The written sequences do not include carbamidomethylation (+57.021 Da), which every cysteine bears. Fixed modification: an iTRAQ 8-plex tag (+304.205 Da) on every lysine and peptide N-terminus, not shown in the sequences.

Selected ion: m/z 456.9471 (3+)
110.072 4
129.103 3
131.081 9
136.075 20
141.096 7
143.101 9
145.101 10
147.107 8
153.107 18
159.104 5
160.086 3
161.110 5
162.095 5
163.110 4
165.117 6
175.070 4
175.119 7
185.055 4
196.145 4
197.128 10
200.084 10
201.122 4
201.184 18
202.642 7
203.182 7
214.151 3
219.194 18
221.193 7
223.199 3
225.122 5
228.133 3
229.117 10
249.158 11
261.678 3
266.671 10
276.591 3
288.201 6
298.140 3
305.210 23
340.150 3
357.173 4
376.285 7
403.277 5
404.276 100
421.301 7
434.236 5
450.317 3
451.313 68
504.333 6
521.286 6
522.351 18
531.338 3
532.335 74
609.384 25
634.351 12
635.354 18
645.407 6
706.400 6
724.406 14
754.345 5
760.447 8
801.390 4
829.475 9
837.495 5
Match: VQLDSAK
Estimated confidence: confident, 99%
Calculated mass: 1367.8234 Da
Precursor mass error: -2.9 ppm
Matched intensity: 54%
Neutral mass: 1367.819 Da
Residues whose order the peaks leave open: none
Ion assignments:
110.072 4 ?
129.103 3 ?
131.081 9 ?
136.075 20 ?
141.096 7 ?
143.101 9 ?
145.101 10 ?
147.107 8 ?
153.107 18 ?
159.104 5 ?
160.086 3 ?
161.110 5 ?
162.095 5 ?
163.110 4 ?
165.117 6 ?
175.070 4 ?
175.119 7 ?
185.055 4 ?
196.145 4 ?
197.128 10 ?
200.084 10 ?
201.122 4 int(LD-CO)
201.184 18 ?
202.642 7 ?
203.182 7 ?
214.151 3 ?
219.194 18 ?
221.193 7 ?
223.199 3 ?
225.122 5 ?
228.133 3 ?
229.117 10 int(LD)
249.158 11 ?
261.678 3 y2++
266.671 10 ?
276.591 3 ?
288.201 6 ?
298.140 3 ?
305.210 23 intact tag
340.150 3 ?
357.173 4 int(QLD)
376.285 7 a1
403.277 5 ?
404.276 100 b1
421.301 7 ?
434.236 5 ?
450.317 3 ?
451.313 68 y1
504.333 6 a2
521.286 6 ?
522.351 18 y2
531.338 3 ?
532.335 74 b2
609.384 25 y3
634.351 12 ?
635.354 18 ?
645.407 6 b3
706.400 6 y4-H2O
724.406 14 y4
754.345 5 ?
760.447 8 b4
801.390 4 ?
829.475 9 b5-H2O
837.495 5 y5

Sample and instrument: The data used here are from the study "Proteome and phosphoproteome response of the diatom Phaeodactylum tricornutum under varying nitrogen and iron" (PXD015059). Species: Phaeodactylum tricornutum. Experimental condition: material: cells; fraction: fraction 2. The spectra were recorded on LTQ Orbitrap Velos.